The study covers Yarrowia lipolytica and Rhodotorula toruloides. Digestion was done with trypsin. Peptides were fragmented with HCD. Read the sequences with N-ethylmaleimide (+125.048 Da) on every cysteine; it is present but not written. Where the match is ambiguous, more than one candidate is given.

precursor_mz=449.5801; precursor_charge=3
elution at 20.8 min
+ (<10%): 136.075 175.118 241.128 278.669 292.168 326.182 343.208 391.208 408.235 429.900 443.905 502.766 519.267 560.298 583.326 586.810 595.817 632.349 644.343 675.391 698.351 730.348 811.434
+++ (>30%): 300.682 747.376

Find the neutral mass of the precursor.
M = (m/z − 1.00728) × 3 = 1345.718 Da.

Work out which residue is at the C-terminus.
Arginine, i.e. R.

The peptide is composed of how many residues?
It contains 11 residues.

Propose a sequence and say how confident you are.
{"RAYQLDTRPAR": "confident, 99%"}

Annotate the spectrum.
{"175.118": "y1", "343.208": "y3", "300.682": "y5 2+", "560.298": "y9 2+", "595.817": "y10 2+", "391.208": "b3", "519.267": "b4", "632.349": "b5", "747.376": "b6", "502.766": "b8 2+", "586.810": "b10 2+", "326.182": "y3-NH3", "583.326": "y5-NH3", "292.168": "y5-NH3 2+", "698.351": "y6-NH3", "811.434": "y7-NH3", "730.348": "b6-NH3", "443.905": "prec-NH3 3+", "136.075": "Imm-Y"}

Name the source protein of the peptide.
FGENESH: predicted gene_8.182 protein (FGENESH: predicted gene_8.182, A0A0K3CMS5, Rhodotorula toruloides), residues 130 to 140; the same sequence is also encoded elsewhere (other genes: 2).